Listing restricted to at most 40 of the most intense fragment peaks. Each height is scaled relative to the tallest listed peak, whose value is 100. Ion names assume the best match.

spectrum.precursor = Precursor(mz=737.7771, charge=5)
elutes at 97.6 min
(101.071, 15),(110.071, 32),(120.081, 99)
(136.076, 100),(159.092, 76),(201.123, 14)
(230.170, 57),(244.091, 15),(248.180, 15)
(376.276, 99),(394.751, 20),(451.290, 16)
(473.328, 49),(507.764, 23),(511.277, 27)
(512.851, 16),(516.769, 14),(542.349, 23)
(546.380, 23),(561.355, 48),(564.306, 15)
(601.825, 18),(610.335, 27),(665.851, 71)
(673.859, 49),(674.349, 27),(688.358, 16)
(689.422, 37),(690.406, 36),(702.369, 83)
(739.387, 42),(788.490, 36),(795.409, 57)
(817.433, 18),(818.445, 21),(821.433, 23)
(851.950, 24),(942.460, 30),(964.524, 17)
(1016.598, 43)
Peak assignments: 511.28 -> y7^2, 673.86 -> y10^2, 702.37 -> y11^2, 795.41 -> y12^2, 851.95 -> y13^2, 688.36 -> b4, 516.77 -> b8^2, 601.83 -> b10^2, 665.85 -> b11^2, 739.39 -> b12^2, 942.46 -> b15^2, 507.76 -> b8-H2O^2, 564.31 -> b9-H2O^2, 244.09 -> int QD, 101.07 -> immonium Q, 110.07 -> immonium H, 120.08 -> immonium F, 136.08 -> immonium Y, 159.09 -> immonium W, 230.17 -> tag ion
Proposed sequence: (tmt)-FSSHVSGTLGQFYQDVLWGPLDTADDSK(tmt)R, probability 0.90
Modified residues: a TMT 6/10/11-plex tag on the N-terminus and a TMT 6/10/11-plex tag on K28
Molecular formula: C160[13C]8H252N40[15N]2O51
Monoisotopic mass: 3683.8626 Da
Mass error: -3.6 ppm
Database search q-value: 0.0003
Measured neutral mass: 3683.849 Da
Order taken from the database: F1-H4, V5-T8, L9-G10, Y13-D15, P20-D22, T23-R29

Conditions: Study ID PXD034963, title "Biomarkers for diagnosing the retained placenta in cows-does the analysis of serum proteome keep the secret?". Origin (species): Bos taurus. Sample details: material: serum; time: 12-24 h after calving; mixed groups: retained placenta and physiologic puerperium samples plus pooled internal standard. The proteins had been digested by trypsin. Instrument: Q Exactive.